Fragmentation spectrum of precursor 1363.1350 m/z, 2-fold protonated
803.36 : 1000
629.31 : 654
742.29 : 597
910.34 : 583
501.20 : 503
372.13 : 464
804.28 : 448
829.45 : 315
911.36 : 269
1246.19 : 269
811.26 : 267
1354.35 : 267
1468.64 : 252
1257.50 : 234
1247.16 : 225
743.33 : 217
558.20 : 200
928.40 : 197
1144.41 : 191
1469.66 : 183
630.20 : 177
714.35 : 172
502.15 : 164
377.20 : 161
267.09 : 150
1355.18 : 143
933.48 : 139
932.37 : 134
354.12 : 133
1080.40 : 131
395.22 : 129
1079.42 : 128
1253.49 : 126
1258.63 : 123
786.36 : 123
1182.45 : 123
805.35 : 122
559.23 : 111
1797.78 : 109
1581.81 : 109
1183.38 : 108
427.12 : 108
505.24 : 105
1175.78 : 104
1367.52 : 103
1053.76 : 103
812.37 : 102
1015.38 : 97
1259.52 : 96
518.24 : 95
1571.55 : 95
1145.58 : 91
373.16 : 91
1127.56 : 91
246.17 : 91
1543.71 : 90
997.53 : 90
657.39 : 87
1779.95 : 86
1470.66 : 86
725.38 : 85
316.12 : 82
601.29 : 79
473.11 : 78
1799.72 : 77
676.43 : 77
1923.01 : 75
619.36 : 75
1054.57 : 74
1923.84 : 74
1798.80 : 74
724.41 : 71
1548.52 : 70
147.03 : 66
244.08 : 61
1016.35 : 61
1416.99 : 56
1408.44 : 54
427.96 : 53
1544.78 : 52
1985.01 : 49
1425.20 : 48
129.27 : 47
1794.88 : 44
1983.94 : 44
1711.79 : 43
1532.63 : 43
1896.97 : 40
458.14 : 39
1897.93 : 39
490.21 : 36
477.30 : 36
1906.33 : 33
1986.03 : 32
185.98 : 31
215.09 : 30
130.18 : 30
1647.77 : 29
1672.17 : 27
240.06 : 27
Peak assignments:
ion	m/z
y1	147.03
y2	246.17
y3	377.20
y4	505.24
y5	619.36
y7	803.36
y8	932.37
y9	1079.42
y10	1182.45
y11	1253.49
y12	1367.52
y13	1468.64
y14	1581.81
y16	1797.78
y17	1896.97
y18	1983.94
y22^2	1246.19
b3	372.13
b4	501.20
b5	629.31
b6	742.29
b7	829.45
b8	928.40
b9	1015.38
b10	1144.41
b11	1257.50
b14	1543.71
b17	1923.01
y7-NH3	786.36
b3-H2O	354.12
b6-H2O	724.41
b6-NH3	725.38
b7-H2O	811.26
b8-H2O	910.34
b9-H2O	997.53
b10-NH3	1127.56
a4	473.11
a6	714.35
p-H2O^2	1354.35
b3 13C	373.16
b4 13C	502.15
b5 13C	630.20
b6 13C	743.33
y7 13C	804.28
b9 13C	1016.35
b10 13C	1145.58
y10 13C	1183.38
b11 13C	1258.63
y13 13C	1469.66
b14 13C	1544.78
y16 13C	1798.80
y17 13C	1897.93
b17 13C	1923.84
y18 13C	1985.01
Match: AYHEQLSVSEITNACFEPSNQMVK
Confidence: very high, 99%
Molecular formula: C117H181N31O40S2
Calculated monoisotopic mass: 2724.2524 Da
Order taken from the database: A1-Y2, P18-S19

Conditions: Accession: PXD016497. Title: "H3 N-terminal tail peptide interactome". Species: Xenopus laevis. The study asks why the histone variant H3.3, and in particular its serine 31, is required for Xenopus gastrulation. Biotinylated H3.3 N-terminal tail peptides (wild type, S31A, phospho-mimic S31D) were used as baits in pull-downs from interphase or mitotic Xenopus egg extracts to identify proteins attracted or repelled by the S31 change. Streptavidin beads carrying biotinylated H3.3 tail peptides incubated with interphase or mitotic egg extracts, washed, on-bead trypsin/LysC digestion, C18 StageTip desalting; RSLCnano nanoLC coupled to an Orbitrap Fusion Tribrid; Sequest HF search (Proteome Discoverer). Cleavage enzyme: trypsin. The technique used to fragment the peptides was HCD. Fragment m/z values are accurate only to about 0.5.